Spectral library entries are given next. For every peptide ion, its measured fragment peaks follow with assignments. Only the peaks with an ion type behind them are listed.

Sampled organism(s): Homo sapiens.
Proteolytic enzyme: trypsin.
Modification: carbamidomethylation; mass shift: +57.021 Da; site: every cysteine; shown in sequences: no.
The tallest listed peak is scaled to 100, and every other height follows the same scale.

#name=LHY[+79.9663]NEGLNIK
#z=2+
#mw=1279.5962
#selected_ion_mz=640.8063
m/e	I	assignment
907.365	38	b(7)
1021.407	31	b(8)
1030.456	100	y(8)
1167.512	13	y(9)
//
Est. probability: 0.99

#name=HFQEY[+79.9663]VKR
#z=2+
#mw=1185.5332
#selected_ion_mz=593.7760
m/e	I	assignment
286.190	2	y(2)-NH3
402.280	2	y(3)
525.249	3	y(7)(2+)
585.265	7	parent-NH3(2+)
645.313	3	y(4)
774.367	2	y(5)
884.324	2	b(6)
884.398	8	y(6)-H2O
885.378	2	y(6)-NH3
902.414	10	y(6)
1032.449	2	y(7)-NH3
1049.488	4	y(7)
1186.540	100	parent
//
Est. probability: 0.99

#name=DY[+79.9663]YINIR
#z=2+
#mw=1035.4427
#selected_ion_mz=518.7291
m/e	I	assignment
288.208	5	y(2)
331.070	49	a(2)
341.218	8	internal INI
359.065	8	b(2)
402.244	53	y(3)
504.110	9	b(3)-H2O
515.325	48	y(4)
522.131	18	b(3)
678.393	100	y(5)
921.419	12	y(6)
//
Est. probability: 0.99

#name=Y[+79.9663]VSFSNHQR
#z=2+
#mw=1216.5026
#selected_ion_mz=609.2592
m/e	I	assignment
216.041	6	a(1)
315.108	34	a(2)
343.103	6	b(2)
438.208	100	y(7)(2+)
479.230	6	y(8)-NH3(2+)
536.266	6	y(4)-H2O
554.277	26	y(4)
600.743	18	parent-NH3(2+)
641.310	77	y(5)
771.348	10	y(6)-NH3
778.280	6	b(6)
788.381	49	y(6)
858.385	10	y(7)-NH3
875.410	77	y(7)
//
Est. probability: 0.99